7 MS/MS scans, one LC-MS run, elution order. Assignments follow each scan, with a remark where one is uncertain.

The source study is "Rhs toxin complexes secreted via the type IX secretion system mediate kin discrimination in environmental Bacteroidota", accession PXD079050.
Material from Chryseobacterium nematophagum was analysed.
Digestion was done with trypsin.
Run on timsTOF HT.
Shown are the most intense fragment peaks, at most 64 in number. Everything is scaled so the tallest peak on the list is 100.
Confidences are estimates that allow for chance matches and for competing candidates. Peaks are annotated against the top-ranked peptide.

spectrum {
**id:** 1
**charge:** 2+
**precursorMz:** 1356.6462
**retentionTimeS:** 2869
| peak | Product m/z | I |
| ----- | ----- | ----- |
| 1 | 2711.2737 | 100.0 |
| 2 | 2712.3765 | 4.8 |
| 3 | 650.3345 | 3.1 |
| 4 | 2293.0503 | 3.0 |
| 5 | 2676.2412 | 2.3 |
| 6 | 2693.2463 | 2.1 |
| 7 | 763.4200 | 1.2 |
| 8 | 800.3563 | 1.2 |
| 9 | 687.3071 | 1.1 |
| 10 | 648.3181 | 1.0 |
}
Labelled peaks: 650.3345 is y6; 763.4200 is y7; 2293.0503 is y22; 2711.2737 is p
Likeliest peptide: FGTINNTSTGTAGYEDFTAISTN[+0.9840]VTK at M+1
Assignment confidence: 60%

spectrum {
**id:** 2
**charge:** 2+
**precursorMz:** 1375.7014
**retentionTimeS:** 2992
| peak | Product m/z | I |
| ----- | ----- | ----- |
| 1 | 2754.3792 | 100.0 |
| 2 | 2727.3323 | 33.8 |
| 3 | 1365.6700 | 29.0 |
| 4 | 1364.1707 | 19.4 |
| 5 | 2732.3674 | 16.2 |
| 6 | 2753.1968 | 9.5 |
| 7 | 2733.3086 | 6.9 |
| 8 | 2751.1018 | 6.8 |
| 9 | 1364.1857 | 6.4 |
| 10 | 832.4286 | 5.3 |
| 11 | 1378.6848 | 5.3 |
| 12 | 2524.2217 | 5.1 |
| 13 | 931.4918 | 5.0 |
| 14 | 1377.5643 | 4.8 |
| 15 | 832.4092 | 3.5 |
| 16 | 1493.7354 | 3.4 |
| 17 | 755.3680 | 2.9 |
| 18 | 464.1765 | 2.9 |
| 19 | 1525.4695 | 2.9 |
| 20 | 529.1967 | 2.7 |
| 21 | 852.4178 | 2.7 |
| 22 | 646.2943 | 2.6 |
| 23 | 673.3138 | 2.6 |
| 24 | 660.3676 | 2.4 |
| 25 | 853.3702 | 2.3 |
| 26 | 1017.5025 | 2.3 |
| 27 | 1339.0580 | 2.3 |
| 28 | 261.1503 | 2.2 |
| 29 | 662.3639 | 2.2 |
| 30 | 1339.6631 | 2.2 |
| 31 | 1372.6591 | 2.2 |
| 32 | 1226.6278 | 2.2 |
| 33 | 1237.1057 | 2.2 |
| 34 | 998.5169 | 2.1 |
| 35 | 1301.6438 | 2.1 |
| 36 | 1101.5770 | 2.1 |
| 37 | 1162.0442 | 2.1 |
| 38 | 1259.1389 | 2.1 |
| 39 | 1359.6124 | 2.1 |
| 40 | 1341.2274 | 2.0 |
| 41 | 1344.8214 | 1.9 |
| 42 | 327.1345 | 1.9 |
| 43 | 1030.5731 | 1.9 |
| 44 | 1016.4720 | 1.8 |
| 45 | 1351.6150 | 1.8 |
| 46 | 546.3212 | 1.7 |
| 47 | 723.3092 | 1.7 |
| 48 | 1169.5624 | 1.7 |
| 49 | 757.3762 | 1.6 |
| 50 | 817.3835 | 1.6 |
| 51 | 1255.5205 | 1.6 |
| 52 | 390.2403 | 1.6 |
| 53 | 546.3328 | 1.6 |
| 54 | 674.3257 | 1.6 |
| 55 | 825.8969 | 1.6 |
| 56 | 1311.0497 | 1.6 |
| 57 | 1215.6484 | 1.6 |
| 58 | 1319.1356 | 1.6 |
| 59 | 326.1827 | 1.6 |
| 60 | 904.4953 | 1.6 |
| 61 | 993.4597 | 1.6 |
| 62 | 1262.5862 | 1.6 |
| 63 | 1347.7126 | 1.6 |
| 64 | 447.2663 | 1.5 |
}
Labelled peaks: 390.2403 is b3; 546.3212 is y5; 660.3676 is y6; 755.3680 is b6; 757.3762 is y7-H2O; 832.4092 is y8; 852.4178 is b14-NH3^2+; 931.4918 is y9; 998.5169 is y18^2+; 1016.4720 is b8; 1030.5731 is y10; 1101.5770 is y11; 1215.6484 is y12; 1237.1057 is b22-NH3^2+; 1262.5862 is y22^2+; 1319.1356 is y23^2+; 1372.6591 is b11; 1378.6848 is y13; 1493.7354 is y14; 2524.2217 is y22
Likeliest peptide: IIYYSDNFLKDYNAVVGN[+0.9840]NVSVNK
Assignment confidence: 80%

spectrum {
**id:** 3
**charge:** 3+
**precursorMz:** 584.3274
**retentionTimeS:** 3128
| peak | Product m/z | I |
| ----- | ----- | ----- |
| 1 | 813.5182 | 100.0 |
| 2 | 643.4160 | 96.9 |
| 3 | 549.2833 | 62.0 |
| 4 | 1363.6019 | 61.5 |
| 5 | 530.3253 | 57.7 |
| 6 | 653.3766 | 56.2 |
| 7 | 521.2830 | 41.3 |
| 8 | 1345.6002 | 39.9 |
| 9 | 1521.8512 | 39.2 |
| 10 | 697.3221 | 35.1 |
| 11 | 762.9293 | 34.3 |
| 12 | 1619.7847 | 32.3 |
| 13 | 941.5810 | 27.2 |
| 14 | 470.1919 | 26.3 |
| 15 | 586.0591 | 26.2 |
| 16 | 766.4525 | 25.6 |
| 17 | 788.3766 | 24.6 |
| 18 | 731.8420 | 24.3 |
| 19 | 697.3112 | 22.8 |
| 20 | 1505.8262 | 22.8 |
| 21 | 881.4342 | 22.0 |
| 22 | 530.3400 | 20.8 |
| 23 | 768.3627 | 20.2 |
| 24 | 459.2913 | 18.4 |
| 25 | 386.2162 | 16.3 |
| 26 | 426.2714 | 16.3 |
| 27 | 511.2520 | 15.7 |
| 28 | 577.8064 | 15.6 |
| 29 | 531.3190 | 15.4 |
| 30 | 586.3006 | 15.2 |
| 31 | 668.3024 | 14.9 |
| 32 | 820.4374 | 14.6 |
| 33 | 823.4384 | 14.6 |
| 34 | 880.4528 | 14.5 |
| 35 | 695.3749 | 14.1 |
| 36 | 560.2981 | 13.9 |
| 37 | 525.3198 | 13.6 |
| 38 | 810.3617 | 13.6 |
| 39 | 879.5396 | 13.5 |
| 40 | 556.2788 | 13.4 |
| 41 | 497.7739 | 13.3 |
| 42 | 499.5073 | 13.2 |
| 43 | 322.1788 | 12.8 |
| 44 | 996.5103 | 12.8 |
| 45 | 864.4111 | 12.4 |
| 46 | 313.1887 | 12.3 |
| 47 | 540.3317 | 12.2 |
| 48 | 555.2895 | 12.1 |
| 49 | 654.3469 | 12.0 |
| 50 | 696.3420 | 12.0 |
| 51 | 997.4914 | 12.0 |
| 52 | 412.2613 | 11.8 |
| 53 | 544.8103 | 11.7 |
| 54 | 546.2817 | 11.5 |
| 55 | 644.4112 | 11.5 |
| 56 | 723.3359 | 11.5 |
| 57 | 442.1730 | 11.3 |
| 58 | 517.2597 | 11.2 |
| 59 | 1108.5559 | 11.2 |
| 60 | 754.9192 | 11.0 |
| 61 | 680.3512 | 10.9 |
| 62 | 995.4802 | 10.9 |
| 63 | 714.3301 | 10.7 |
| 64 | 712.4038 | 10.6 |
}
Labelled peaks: 313.1887 is internal-IAAG; 459.2913 is y5; 511.2520 is b5; 530.3253 is y6; 643.4160 is y7; 697.3112 is b7; 813.5182 is y9; 941.5810 is y10; 995.4802 is b10; 1108.5559 is b11; 1505.8262 is y16-H2O
Likeliest peptide: VQPADQ[+0.9840]GLQGLIAAGLAK
Assignment confidence: 80%
Next best: VQ[+0.9840]PADQGLQGLIAAGLAK, 5%
Too few site-determining ions to place the modification firmly.

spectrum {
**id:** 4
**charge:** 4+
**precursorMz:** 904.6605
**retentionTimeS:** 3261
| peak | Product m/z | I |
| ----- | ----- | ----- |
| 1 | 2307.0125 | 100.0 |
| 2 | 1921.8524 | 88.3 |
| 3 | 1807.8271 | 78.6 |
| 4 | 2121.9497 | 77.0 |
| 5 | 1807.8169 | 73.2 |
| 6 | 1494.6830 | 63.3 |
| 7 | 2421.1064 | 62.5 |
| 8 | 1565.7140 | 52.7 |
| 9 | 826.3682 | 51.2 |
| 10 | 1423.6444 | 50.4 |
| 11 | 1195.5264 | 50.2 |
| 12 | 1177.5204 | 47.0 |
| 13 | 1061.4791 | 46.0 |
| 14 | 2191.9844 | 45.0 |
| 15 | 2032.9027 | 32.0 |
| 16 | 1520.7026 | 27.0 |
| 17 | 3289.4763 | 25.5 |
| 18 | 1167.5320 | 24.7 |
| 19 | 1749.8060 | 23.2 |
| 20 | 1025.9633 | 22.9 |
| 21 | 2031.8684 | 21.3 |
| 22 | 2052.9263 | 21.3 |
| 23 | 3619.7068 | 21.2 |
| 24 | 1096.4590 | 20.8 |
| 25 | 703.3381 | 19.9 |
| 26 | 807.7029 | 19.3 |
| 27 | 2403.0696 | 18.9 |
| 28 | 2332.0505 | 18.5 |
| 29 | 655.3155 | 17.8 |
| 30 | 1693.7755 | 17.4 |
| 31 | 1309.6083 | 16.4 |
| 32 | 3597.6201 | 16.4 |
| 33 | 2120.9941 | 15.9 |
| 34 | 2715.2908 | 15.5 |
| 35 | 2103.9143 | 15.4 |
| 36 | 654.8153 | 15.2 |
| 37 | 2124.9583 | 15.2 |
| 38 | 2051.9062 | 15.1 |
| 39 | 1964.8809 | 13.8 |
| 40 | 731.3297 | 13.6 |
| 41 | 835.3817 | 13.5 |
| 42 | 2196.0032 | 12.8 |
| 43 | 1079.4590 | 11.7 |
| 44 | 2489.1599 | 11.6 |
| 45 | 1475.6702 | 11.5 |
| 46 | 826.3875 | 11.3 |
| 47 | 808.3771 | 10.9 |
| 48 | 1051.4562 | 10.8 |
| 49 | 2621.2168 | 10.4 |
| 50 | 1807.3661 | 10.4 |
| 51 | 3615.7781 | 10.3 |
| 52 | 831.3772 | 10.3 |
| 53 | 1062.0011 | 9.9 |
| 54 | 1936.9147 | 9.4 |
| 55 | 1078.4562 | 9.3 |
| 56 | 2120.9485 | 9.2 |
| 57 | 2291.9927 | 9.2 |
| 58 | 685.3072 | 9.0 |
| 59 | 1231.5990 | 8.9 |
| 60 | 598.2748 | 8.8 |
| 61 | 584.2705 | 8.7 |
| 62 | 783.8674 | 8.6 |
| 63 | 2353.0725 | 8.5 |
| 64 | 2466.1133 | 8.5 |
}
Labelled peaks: 584.2705 is y16^3+; 598.2748 is b10^2+; 654.8153 is b11^2+; 655.3155 is b11^2+ isotope; 703.3381 is y13^2+; 807.7029 is y23^3+; 826.3682 is y15^2+; 835.3817 is b7; 1025.9633 is y19^2+; 1061.4791 is y20^2+; 1078.4562 is b9-H2O; 1079.4590 is b9-H2O isotope; 1096.4590 is b9; 1167.5320 is y32^3+; 1177.5204 is b10-H2O; 1195.5264 is b10; 1231.5990 is y11; 1423.6444 is b12; 1494.6830 is b13; 1520.7026 is y14; 1565.7140 is b14; 1693.7755 is b15; 1807.8271 is y17; 1964.8809 is b18; 2032.9027 is y19-H2O; 2103.9143 is y20-H2O; 2121.9497 is y20; 2403.0696 is y23-H2O; 2421.1064 is y23; 2621.2168 is y25
Likeliest peptide: DDLSKFEC[+57.0215]TVIDAAQN[+0.9840]GVMDSSSRPNADDSTLR
Assignment confidence: 90%
Next best: DDLSKFEC[+57.0215]TVIDAAQ[+0.9840]NGVMDSSSRPNADDSTLR, 5%
Too few site-determining ions to place the modification firmly.
Elemental formula: C146H235N43O60S2; Cleavages seen: 16 of 32; Residues whose order the peaks leave open: D2-E7, S23-R33

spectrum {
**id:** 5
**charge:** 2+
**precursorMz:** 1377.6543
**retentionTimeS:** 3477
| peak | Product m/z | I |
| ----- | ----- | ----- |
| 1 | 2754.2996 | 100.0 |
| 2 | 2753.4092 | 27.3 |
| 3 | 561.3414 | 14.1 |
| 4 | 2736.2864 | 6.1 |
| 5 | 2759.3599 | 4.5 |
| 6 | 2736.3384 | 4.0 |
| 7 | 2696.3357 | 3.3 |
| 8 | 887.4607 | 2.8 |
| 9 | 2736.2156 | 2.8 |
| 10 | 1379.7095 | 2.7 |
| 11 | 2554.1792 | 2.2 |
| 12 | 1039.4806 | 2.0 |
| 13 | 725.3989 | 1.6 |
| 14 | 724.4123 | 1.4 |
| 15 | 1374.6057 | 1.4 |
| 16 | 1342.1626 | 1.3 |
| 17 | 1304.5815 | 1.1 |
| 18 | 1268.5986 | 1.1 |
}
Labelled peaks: 561.3414 is y5; 724.4123 is y6; 887.4607 is y7; 1039.4806 is b10; 1268.5986 is y22-H2O^2+; 1374.6057 is y11; 2554.1792 is y22; 2754.2996 is p
Likeliest peptide: LSYFNNGSGVEVLEENN[+0.9840]YYPFGLK
Assignment confidence: 45%
Next best: LSYFNNGSGVEVLEEN[+0.9840]NYYPFGLK, 35%; LSYFNN[+0.9840]GSGVEVLEENNYYPFGLK, 5%
Too few site-determining ions to place the modification firmly.

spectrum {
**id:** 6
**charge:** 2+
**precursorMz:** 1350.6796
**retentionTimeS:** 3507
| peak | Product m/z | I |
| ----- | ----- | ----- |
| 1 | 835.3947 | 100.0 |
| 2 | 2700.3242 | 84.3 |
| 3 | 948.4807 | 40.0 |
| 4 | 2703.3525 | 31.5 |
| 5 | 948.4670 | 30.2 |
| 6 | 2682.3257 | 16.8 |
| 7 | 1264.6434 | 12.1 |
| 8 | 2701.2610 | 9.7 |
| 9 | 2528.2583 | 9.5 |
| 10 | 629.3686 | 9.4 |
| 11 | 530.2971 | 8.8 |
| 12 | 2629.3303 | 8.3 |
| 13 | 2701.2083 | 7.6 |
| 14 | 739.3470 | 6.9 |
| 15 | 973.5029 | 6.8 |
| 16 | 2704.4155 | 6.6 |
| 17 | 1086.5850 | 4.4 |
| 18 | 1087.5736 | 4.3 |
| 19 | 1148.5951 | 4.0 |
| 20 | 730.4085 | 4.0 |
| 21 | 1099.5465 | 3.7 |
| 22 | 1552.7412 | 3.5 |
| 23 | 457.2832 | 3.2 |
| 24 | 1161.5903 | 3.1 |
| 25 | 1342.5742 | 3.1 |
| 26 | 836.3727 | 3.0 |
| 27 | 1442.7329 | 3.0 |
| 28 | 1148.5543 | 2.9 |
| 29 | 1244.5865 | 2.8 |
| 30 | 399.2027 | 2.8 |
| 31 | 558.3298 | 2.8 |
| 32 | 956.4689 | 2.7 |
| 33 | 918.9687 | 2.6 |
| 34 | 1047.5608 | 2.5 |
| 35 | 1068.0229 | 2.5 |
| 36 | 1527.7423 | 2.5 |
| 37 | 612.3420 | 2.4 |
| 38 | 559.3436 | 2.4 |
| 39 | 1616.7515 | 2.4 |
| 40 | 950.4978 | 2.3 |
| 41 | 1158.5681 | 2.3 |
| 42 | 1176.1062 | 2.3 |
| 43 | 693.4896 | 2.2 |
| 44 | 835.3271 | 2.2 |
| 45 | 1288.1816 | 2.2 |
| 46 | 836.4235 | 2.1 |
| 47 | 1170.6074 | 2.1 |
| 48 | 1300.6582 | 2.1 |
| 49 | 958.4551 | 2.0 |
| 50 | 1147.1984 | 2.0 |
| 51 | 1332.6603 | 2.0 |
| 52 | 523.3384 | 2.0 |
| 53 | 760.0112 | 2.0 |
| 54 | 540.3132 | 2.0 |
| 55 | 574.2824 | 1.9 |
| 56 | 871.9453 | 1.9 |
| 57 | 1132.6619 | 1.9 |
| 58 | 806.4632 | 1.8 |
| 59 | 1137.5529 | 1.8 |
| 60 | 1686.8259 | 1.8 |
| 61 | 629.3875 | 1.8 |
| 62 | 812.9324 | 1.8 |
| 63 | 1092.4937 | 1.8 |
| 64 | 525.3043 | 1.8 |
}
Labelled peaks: 399.2027 is b4-H2O; 457.2832 is internal-PFIV; 530.2971 is b5; 558.3298 is internal-PFIVT; 629.3686 is b6; 730.4085 is b7; 835.3947 is y7; 948.4807 is y8; 956.4689 is b9-NH3; 973.5029 is b9; 1047.5608 is y9; 1086.5850 is b10; 1148.5951 is y10; 1170.6074 is b11-NH3; 1264.6434 is y22^2+; 1552.7412 is b14; 2528.2583 is y22; 2629.3303 is y23
Likeliest peptide: ATPFIVTNEITDSYTVLPGDDYIR
Assignment confidence: 90%
Elemental formula: C122H186N28O41; Cleavages seen: 11 of 23; Source protein: Uncharacterized protein (D1632_06705, A0A3M7L999); Organism: Chryseobacterium nematophagum; Residues whose order the peaks leave open: P3-I5, N8-E9, T11-Y14, P18-R24

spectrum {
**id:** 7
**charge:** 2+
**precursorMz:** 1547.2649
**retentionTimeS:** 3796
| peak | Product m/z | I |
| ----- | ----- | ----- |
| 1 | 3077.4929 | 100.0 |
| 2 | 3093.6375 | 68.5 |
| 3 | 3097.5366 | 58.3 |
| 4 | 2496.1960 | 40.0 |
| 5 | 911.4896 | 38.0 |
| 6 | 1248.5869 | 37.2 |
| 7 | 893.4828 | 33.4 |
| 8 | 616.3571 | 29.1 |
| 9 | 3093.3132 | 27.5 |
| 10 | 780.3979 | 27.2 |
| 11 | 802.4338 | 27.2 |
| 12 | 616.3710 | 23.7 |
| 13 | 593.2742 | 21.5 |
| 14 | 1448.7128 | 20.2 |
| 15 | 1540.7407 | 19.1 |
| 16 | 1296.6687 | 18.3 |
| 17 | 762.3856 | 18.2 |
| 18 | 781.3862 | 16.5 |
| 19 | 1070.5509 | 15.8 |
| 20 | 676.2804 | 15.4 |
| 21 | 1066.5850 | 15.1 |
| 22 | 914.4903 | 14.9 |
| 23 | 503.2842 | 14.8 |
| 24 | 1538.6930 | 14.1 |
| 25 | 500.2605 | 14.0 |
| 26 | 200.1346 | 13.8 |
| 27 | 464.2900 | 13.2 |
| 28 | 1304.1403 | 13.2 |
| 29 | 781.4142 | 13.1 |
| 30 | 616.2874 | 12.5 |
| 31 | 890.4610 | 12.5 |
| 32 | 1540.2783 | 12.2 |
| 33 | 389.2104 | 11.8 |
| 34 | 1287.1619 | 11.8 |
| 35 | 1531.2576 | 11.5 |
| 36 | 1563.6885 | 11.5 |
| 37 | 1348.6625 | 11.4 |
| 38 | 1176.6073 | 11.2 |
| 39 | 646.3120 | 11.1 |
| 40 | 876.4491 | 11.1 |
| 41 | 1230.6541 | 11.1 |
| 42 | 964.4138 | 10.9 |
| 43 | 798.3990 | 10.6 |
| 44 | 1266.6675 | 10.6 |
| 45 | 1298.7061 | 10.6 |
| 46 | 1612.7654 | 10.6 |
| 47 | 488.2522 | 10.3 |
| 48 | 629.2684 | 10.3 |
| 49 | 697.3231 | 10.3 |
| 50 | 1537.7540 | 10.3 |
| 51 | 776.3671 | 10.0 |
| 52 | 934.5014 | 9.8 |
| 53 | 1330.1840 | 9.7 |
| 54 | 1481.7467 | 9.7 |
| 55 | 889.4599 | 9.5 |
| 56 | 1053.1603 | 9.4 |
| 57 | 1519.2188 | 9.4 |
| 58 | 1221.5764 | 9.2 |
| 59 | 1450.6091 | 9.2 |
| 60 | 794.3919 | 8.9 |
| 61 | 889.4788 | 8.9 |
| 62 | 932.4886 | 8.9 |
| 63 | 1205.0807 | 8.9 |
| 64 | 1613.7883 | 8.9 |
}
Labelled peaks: 503.2842 is y4; 616.3710 is y5; 780.3979 is b7-H2O; 798.3990 is b7; 802.4338 is y7; 889.4599 is y8; 893.4828 is b8-H2O; 911.4896 is b8; 1205.0807 is y22^2+; 1248.5869 is y11; 1296.6687 is b12; 1448.7128 is y13; 2496.1960 is y23
Likeliest peptide: SVTFYSILGTQVAN[+0.9840]YTVNMNSGEINIEK
Assignment confidence: 30%
Next best: SVTFYSILGTQVANYTVNMNSGEINIEK at M+1, 25%